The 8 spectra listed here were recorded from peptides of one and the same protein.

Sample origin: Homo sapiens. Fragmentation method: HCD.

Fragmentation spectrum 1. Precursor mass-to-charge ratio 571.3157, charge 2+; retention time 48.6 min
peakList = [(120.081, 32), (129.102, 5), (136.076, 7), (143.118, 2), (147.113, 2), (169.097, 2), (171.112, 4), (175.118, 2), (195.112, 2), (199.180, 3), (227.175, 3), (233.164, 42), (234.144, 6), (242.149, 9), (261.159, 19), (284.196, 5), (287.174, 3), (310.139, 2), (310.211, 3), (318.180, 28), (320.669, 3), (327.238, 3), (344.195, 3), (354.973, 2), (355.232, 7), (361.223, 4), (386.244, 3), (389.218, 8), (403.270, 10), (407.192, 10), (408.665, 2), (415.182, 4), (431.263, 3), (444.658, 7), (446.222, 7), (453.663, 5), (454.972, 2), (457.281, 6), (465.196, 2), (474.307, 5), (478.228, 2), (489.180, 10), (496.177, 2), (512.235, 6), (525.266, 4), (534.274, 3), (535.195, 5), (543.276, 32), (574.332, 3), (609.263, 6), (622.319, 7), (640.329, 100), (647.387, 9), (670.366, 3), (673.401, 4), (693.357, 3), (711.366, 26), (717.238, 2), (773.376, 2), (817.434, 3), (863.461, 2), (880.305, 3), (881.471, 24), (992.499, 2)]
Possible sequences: {"FLGLAPPPDSK": "99%"}
Fragment matches: 640.329 = y6; 233.164 = a2; 543.276 = y5; 120.081 = imm F; 318.180 = b3; 711.366 = y7; 881.471 = y9; 261.159 = b2; 403.270 = a4; 407.192 = int. PPPD; 242.149 = int. GLA; 622.319 = y6-H2O; 446.222 = y4; 355.232 = int. LGLA; 234.144 = y2; 284.196 = int. LGL; 129.102 = y1-H2O; 171.112 = int. LG; 525.266 = y5-H2O; 320.669 = y6^2+; 431.263 = b4; 693.357 = y7-H2O; 147.113 = y1; 143.118 = int. LG-CO; 310.139 = int. PPD; 169.097 = int. AP; 195.112 = int. PP; 863.461 = y9-H2O

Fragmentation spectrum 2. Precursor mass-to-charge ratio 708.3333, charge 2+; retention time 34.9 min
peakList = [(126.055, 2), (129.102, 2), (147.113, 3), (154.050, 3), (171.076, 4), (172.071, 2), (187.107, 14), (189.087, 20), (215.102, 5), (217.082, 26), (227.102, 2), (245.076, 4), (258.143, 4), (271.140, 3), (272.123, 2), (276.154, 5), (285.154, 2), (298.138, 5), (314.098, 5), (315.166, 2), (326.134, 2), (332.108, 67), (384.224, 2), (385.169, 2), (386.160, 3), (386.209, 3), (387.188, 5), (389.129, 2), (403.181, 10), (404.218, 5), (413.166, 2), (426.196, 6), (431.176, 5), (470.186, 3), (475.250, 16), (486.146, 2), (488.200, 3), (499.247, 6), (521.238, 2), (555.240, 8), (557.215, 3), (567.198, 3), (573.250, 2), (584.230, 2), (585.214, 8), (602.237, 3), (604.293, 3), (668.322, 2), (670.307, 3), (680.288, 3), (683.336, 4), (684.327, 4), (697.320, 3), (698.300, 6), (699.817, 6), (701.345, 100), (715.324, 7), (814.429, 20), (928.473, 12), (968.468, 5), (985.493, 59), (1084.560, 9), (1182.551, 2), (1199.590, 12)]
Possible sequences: {"SEDVGNLPEAQEK": "99%"}
Fragment matches: 701.345 = y6; 332.108 = b3; 985.493 = y9; 217.082 = b2; 814.429 = y7; 189.087 = a2; 475.250 = y4; 187.107 = int. DV-CO; 928.473 = y8; 1199.590 = y11; 403.181 = a4; 1084.560 = y10; 555.240 = int. PEAQE; 585.214 = b6-NH3; 715.324 = b7; 426.196 = int. PEAQ; 698.300 = b7-NH3; 699.817 = precursor-NH3^2+; 314.098 = b3-H2O; 387.188 = y3-NH3; 298.138 = int. PEA; 276.154 = y2; 968.468 = y9-NH3; 215.102 = int. DV; 431.176 = b4; 245.076 = int. ED; 683.336 = y6-H2O; 258.143 = y2-H2O; 271.140 = int. VGN; 604.293 = y5; 470.186 = b5-H2O; 488.200 = b5; 697.320 = b7-H2O; 147.113 = y1; 602.237 = b6; 413.166 = b4-H2O; 384.224 = int. VGNL; 227.102 = int. PE; 1182.551 = y11-NH3; 285.154 = int. GNL; 129.102 = y1-H2O; 272.123 = int. DVG; 172.071 = int. GN; 584.230 = b6-H2O

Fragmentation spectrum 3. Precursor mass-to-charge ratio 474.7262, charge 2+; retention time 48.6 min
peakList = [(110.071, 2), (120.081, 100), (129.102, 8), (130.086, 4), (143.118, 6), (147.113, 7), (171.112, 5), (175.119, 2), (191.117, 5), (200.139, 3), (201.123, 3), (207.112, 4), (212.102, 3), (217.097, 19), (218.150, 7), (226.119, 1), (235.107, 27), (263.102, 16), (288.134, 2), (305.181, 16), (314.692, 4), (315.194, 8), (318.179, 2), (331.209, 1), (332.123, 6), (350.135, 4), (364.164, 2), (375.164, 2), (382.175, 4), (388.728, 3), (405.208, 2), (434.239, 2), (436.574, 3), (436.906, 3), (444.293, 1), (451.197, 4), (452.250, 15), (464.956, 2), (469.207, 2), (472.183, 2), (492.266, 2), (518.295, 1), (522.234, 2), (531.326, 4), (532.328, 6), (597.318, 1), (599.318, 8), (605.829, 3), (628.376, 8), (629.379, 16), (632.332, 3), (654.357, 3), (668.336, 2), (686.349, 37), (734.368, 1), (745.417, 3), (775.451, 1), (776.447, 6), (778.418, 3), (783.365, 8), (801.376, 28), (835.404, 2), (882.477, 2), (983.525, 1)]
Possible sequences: {"FDSFFSAK": "99%"}
Fragment matches: 120.081 = imm F; 686.349 = y6; 801.376 = y7; 235.107 = a2; 263.102 = b2; 305.181 = y3; 452.250 = y4; 599.318 = y5; 783.365 = y7-H2O; 129.102 = y1-H2O; 147.113 = y1; 218.150 = y2; 332.123 = b3-H2O; 350.135 = b3; 382.175 = int. SFF; 130.086 = y1-NH3; 201.123 = y2-NH3; 200.139 = y2-H2O; 668.336 = y6-H2O; 434.239 = y4-H2O; 364.164 = int. SFF-H2O; 469.207 = int. SFFS

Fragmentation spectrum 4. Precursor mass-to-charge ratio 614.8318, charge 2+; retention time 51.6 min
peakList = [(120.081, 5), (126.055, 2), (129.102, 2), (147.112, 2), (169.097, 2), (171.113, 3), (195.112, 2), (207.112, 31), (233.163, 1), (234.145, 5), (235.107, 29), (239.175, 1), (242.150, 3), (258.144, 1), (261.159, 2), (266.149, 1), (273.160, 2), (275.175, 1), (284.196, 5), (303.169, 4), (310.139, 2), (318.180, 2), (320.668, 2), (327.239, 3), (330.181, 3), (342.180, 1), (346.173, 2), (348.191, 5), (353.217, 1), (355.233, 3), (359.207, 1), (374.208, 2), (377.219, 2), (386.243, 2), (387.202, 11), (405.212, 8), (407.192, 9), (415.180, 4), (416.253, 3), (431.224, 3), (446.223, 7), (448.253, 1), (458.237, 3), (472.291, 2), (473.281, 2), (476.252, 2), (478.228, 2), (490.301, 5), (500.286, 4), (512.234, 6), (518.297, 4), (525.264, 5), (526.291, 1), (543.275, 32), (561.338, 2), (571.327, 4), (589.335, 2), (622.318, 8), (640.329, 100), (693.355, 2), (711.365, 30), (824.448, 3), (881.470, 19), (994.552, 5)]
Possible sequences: {"SFLGLAPPPDSK": "99%"}
Fragment matches: 640.329 = y6; 543.275 = y5; 207.112 = a2; 711.365 = y7; 235.107 = b2; 881.470 = y9; 387.202 = b4-H2O; 407.192 = int. PPPD; 622.318 = y6-H2O; 405.212 = b4; 446.223 = y4; 525.264 = y5-H2O; 348.191 = b3; 490.301 = a5; 234.145 = y2; 284.196 = int. LGL; 120.081 = imm F; 994.552 = y10; 500.286 = b5-H2O; 518.297 = b5; 330.181 = b3-H2O; 824.448 = y8; 171.113 = int. LG; 242.150 = int. GLA; 355.233 = int. LGLA; 693.355 = y7-H2O; 320.668 = y6^2+; 377.219 = a4; 589.335 = b6; 261.159 = int. FL; 561.338 = a6; 195.112 = int. PP; 310.139 = int. PPD; 318.180 = int. FLG; 147.112 = y1; 169.097 = int. AP; 129.102 = y1-H2O; 233.163 = int. FL-CO; 266.149 = int. APP

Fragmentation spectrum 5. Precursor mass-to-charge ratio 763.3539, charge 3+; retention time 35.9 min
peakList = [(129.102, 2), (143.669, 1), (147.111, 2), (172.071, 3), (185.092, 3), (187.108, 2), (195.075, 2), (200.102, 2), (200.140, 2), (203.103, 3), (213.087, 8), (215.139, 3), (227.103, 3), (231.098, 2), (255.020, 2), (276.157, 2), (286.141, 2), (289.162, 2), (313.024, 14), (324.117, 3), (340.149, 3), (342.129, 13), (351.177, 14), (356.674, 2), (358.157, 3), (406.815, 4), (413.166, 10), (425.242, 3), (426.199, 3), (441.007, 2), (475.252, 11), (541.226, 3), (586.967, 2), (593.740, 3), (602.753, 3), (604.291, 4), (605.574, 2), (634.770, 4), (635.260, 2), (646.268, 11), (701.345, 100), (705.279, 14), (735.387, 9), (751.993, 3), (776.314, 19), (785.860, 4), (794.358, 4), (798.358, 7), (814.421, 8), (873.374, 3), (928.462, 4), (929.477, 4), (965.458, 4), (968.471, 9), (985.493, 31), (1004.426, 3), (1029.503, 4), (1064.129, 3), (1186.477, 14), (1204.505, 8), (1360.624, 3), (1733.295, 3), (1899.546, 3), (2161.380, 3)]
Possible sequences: {"ETEAQKEGSEDVGNLPEAQEK": "99%"}
Fragment matches: 701.345 = y6; 985.493 = y9; 351.177 = y6^2+; 1186.477 = b11-H2O; 342.129 = b3-H2O; 475.252 = y4; 413.166 = b4-H2O; 968.471 = y9-NH3; 213.087 = b2-H2O; 1204.505 = b11; 814.421 = y7; 798.358 = b7-H2O; 1029.503 = y19^2+; 794.358 = b15^2+; 785.860 = b15-NH3^2+; 604.291 = y5; 928.462 = y8; 426.199 = int. PEAQ; 203.103 = a2; 593.740 = b11-H2O^2+; 602.753 = b11^2+; 172.071 = int. GN; 227.103 = int. PE; 541.226 = b5-H2O; 276.157 = y2; 200.102 = int. AQ; 231.098 = b2; 129.102 = y1-H2O; 147.111 = y1

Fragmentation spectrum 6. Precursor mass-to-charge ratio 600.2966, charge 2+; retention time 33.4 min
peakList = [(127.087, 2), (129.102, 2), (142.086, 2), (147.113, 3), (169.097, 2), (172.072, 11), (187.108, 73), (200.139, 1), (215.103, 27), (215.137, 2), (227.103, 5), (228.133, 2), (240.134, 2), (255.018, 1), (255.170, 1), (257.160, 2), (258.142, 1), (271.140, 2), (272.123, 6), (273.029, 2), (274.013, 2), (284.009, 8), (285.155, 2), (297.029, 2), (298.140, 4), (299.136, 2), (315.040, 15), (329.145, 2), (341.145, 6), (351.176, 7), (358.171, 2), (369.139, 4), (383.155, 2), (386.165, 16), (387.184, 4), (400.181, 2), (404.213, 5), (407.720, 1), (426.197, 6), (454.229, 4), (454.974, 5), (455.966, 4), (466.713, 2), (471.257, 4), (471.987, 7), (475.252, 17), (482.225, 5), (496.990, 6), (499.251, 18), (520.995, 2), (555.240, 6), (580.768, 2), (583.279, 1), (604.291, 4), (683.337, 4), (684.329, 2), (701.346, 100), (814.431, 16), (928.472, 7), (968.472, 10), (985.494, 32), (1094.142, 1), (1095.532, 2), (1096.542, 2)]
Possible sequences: {"DVGNLPEAQEK": "99%"}
Fragment matches: 701.346 = y6; 187.108 = a2; 985.494 = y9; 215.103 = b2; 499.251 = b5; 475.252 = y4; 386.165 = b4; 814.431 = y7; 172.072 = int. GN; 968.472 = y9-NH3; 928.472 = y8; 351.176 = y6^2+; 272.123 = b3; 555.240 = int. PEAQE; 426.197 = int. PEAQ; 404.213 = y3; 227.103 = int. PE; 482.225 = b5-NH3; 387.184 = y3-NH3; 454.229 = int. NLPE; 471.257 = a5; 298.140 = int. PEA; 683.337 = y6-H2O; 604.291 = y5; 369.139 = b4-NH3; 147.113 = y1; 285.155 = int. GNL; 358.171 = a4; 129.102 = y1-H2O; 329.145 = int. EAQ; 228.133 = int. NL; 271.140 = int. VGN; 200.139 = int. NL-CO; 407.720 = y7^2+; 258.142 = y2-H2O

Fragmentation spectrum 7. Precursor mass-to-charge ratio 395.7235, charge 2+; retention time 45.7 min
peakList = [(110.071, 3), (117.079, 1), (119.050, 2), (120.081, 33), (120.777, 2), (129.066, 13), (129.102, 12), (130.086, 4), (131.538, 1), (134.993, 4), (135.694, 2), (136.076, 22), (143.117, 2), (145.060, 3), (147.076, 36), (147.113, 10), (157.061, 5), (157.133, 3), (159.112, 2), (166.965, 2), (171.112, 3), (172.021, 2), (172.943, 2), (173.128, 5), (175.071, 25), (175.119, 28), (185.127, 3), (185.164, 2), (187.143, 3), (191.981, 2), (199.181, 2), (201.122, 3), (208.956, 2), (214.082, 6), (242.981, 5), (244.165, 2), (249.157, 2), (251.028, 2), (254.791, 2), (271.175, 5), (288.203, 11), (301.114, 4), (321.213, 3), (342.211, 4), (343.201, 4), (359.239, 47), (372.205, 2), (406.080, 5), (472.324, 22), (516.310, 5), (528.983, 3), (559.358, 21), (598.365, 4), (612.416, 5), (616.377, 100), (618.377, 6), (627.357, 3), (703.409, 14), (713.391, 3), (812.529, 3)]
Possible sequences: {"SSGSIAIR": "99%"}
Fragment matches: 616.377 = y6; 359.239 = y3; 147.076 = a2; 175.119 = y1; 175.071 = b2; 472.324 = y4; 559.358 = y5; 703.409 = y7; 288.203 = y2; 214.082 = b3-H2O; 271.175 = y2-NH3; 173.128 = int. SI-CO; 157.061 = b2-H2O; 598.365 = y6-H2O; 301.114 = b4-H2O; 342.211 = y3-NH3; 343.201 = y7-H2O^2+; 145.060 = int. SG; 157.133 = int. IA-CO; 185.127 = int. IA; 201.122 = int. SI

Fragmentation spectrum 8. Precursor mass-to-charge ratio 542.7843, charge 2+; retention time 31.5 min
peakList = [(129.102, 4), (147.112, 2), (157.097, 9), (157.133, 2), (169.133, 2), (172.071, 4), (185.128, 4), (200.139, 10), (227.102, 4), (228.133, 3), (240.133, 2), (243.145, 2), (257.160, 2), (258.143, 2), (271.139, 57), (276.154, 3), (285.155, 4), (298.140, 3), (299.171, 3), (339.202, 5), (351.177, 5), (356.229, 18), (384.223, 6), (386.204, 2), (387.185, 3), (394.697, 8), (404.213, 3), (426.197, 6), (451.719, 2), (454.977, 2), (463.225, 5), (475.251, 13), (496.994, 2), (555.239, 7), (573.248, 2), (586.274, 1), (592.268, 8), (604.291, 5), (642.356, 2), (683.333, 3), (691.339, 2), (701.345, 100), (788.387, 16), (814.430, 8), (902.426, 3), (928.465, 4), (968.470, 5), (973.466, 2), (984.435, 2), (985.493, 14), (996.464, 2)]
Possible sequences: {"VGNLPEAQEK": "99%"}
Fragment matches: 701.345 = y6; 271.139 = b3; 356.229 = a4; 985.493 = y9; 475.251 = y4; 200.139 = int. NL-CO; 157.097 = b2; 814.430 = y7; 555.239 = int. PEAQE; 384.223 = b4; 426.197 = int. PEAQ; 604.291 = y5; 351.177 = y6^2+; 968.470 = y9-NH3; 129.102 = a2; 285.155 = int. GNL; 172.071 = int. GN; 928.465 = y8; 227.102 = int. PE; 387.185 = y3-NH3; 298.140 = int. PEA; 228.133 = int. NL; 404.213 = y3; 276.154 = y2; 683.333 = y6-H2O; 147.112 = y1; 386.204 = y3-H2O; 243.145 = a3; 258.143 = y2-H2O

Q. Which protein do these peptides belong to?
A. SH3 domain-binding glutamic acid-rich protein (SH3BGR, P55822).

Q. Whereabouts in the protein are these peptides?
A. SSGSIAIR (73-80), FDSFFSAK (142-149), SFLGLAPPPDSK (156-167), FLGLAPPPDSK (157-167), ETEAQKEGSEDVGNLPEAQEK (177-197), SEDVGNLPEAQEK (185-197), DVGNLPEAQEK (187-197), VGNLPEAQEK (188-197).

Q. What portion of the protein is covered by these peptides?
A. A total of 49 of 239 residues (21%).